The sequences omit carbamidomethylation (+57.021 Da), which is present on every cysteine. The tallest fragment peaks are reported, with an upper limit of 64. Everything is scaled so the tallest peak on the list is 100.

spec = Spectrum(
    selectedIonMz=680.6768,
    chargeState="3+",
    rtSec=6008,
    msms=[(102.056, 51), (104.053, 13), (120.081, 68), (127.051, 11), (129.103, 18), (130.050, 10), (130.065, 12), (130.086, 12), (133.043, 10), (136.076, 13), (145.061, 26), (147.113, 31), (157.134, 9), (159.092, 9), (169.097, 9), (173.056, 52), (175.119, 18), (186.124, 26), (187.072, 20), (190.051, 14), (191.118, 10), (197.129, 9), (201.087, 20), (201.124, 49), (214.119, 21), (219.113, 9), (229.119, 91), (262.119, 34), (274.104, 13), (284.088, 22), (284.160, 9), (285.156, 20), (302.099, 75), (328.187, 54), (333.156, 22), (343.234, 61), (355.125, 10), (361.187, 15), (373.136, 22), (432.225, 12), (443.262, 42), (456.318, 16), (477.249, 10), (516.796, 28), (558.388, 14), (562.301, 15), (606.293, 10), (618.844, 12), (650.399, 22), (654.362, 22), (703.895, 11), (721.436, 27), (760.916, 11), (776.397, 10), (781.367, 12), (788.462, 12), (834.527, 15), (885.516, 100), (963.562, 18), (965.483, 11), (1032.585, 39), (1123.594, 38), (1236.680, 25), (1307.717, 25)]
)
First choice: DGEAFNVALCELAGHLPVK
Confidence in the match: 99%
Competing matches: -
PTMs: only the fixed ones | Molecular formula: C90H142N24O28S | Calculated mass: 2039.0146 Da | Share of listed intensity explained: 61% | Backbone bonds with an ion: 15 of 18 | Neutral mass: 2039.009 Da | Residues whose order the peaks leave open: D1-G2, G14-H15, P17-V18
Matched peaks: [(147.113, "y1"), (343.234, "y3"), (456.318, "y4"), (650.399, "y6"), (721.436, "y7"), (834.527, "y8"), (963.562, "y9"), (1123.594, "y10"), (562.301, "y10²⁺"), (1236.680, "y11"), (618.844, "y11²⁺"), (1307.717, "y12"), (654.362, "y12²⁺"), (703.895, "y13²⁺"), (760.916, "y14²⁺"), (173.056, "b2"), (302.099, "b3"), (373.136, "b4"), (129.103, "y1-H2O"), (130.086, "y1-NH3"), (284.088, "b3-H2O"), (355.125, "b4-H2O"), (145.061, "a2"), (274.104, "a3"), (186.124, "int. NV-CO"), (187.072, "int. GE"), (191.118, "int. AF-CO"), (197.129, "int. PV"), (201.087, "int. EA"), (214.119, "int. NV"), (219.113, "int. AF"), (262.119, "int. FN"), (285.156, "int. NVA"), (333.156, "int. AFN"), (361.187, "int. FNV"), (432.225, "int. AFNV"), (102.056, "immonium E"), (120.081, "immonium F"), (133.043, "immonium C(cam)")]

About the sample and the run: Species of origin: Homo sapiens. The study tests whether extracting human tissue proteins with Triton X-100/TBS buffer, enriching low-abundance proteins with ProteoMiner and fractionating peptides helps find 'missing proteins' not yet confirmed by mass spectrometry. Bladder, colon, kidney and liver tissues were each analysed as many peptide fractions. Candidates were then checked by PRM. Recorded for this sample: material: bladder tissue; method: LC-MS/MS, Q Exactive HF. The protease here was trypsin. Acquired with HCD fragmentation.